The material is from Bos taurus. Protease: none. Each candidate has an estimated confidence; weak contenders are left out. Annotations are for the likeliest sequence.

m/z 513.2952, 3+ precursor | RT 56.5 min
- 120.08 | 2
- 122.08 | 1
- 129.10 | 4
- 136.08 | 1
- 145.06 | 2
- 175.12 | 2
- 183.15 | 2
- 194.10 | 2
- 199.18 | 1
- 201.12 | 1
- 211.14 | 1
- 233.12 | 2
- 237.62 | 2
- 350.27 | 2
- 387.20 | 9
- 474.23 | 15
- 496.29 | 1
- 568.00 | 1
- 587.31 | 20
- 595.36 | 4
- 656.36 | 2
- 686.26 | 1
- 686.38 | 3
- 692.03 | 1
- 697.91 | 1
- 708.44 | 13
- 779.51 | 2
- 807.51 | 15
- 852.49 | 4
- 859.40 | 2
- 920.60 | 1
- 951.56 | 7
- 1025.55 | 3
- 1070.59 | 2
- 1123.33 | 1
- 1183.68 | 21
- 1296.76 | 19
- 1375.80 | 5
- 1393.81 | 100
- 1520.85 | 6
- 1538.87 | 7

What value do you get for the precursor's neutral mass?
1536.864 Da. Working: subtract the proton mass 1.00728 from the m/z, then multiply by 3.

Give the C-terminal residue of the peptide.
R (arginine).

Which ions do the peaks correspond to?
175.12  y(1)
387.20  y(3)
194.10  y(3) 2+
474.23  y(4)
237.62  y(4) 2+
587.31  y(5)
686.38  y(6)
1070.59  y(9)
1183.68  y(10)
1296.76  y(11)
1393.81  y(12)
145.06  b(2)
852.49  b(8)
951.56  b(9)
1375.80  y(12)-H2O
183.15  int PI-CO
201.12  int LS
211.14  int PI
595.36  int PILRD
708.44  int PILRDL

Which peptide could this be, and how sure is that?
1) GSPILRDLVLSPDR: 0.99

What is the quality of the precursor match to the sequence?
The error is +0.9 ppm relative to the theoretical m/z of 513.2947.

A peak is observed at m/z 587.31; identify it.
The identity of the m/z 587.31 peak is y(5): the last 5 residues (LSPDR), charge 1+.